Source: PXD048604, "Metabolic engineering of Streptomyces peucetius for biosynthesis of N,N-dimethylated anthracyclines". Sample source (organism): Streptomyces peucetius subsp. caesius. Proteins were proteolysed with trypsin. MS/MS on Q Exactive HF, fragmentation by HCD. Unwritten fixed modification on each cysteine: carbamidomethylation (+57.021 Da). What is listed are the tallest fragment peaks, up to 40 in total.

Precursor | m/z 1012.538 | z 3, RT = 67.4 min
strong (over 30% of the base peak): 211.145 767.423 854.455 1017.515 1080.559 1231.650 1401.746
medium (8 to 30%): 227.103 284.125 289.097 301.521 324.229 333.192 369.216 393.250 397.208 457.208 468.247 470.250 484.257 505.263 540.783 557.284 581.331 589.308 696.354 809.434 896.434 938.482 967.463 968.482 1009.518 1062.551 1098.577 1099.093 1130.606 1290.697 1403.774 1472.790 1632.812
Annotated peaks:
y2 +WK	333.19
y3 +H	470.25
y4 +S	557.28
y6 +PL	767.42
y7 +S	854.46
y8 +Y	1017.52
y9 +L	1130.61
y10 +T	1231.65
y12 +GI	1401.75
y13 +A	1472.79
y14 +C	1632.81
b2 +IP	211.15
b4 +EG	397.21
b6 +LA	581.33
b8 +LD	809.43
b9 +E	938.48
b10 +A	1009.52
b11 +A	1080.56
b13 +PL	1290.70
b14 +L	1403.77
b11-H2O	1062.55
a4	369.22
int PE	227.10
int PEG	284.13
int CAG	289.10
int PLL	324.23
int PEGLA	468.25
int PLLC	484.26
Assignment: IPEGLALDEAAPLLCAGITLYSPLSHWK
P(correct): 0.85
Other contenders: PIEGLALDEAAPLLCAGITLYSPLSHWK [0.10]
The order of two neighbouring residues is in doubt.
Modifications: only the fixed ones
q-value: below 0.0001
Observed mass: 3034.592 Da